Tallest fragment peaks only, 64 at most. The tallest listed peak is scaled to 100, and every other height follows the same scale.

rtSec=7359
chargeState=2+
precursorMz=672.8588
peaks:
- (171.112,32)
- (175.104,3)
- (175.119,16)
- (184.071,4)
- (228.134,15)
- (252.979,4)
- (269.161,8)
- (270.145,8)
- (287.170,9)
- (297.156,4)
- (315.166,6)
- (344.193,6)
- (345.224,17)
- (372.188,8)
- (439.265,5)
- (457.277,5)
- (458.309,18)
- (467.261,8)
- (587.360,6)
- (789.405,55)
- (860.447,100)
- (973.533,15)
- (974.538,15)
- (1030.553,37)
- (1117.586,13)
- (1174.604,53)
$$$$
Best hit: GIGSGLADSELGLR 50% / GLGSGLADSELGLR 50%
These differ only by I and L, which have the same mass.
Interpreted peaks for the first candidate: y8+ 860.447; y7+ 789.405; y12+ 1174.604; y10+ 1030.553; b2+ 171.112; y4+ 458.309; y3+ 345.224; y1+ 175.119; b3+ 228.134; y9+ M+1 974.538; y9+ 973.533; y11+ 1117.586; a4+ 287.170; b6-H2O+ 467.261; b5+ 372.188; b4+ 315.166; a5+ 344.193; b4-H2O+ 297.156

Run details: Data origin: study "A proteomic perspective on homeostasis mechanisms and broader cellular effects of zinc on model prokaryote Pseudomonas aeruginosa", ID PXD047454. The sample analysed here came from Pseudomonas aeruginosa PAO1. Sample conditions: material: cells; medium: M9 minimal medium; time: 16 h (mid-log phase). The digest was prepared with trypsin. Measured on Q Exactive.